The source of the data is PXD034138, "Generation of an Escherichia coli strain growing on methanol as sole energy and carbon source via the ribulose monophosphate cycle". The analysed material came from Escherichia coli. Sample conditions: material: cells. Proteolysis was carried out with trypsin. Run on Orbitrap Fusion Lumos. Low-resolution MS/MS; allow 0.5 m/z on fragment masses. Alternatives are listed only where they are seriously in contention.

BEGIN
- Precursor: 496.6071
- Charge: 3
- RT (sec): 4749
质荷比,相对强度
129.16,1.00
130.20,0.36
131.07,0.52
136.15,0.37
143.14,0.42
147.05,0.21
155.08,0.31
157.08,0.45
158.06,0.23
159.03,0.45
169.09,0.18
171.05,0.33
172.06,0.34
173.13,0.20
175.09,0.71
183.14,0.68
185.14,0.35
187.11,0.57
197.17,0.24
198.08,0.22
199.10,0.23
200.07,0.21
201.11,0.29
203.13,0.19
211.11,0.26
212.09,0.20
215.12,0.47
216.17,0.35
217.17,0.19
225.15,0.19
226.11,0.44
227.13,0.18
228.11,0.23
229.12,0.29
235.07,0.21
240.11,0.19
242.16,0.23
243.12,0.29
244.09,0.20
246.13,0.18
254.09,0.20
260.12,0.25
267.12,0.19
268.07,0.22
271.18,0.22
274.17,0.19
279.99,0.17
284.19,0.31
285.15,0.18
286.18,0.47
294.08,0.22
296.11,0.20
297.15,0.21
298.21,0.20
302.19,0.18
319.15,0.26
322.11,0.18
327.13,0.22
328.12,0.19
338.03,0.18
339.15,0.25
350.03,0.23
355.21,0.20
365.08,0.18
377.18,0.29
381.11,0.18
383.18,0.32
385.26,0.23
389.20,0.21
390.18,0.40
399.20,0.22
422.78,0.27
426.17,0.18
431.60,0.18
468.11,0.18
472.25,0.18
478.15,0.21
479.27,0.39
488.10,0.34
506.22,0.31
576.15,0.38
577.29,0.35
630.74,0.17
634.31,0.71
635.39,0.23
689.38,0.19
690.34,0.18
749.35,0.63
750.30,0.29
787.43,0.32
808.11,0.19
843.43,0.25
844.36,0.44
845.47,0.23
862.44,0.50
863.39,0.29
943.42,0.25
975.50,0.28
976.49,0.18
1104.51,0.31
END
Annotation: 634.31: y5 | 175.09: y1 | 749.35: y6 | 862.44: y7 | 157.08: y1-18 | 488.10: y8(2+) | 1104.51: y9 | 506.22: y4 | 377.18: y3 | 863.39: y7 isotope | 750.30: y6 isotope | 975.50: y8 | 211.11: b2-17 | 228.11: b2 | 635.39: y5 isotope | 268.07: b3-17 | 267.12: b3-18 | 976.49: y8 isotope | 630.74: y11(2+)
Peptide: LNGVELLDKETTR (very high)
PTMs: none; Formula: C63H110N18O23; Cleavages seen: 9 of 12; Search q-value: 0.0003; Protein's organism: Escherichia coli; Stretches of unproven order: L1-N2, G3-V4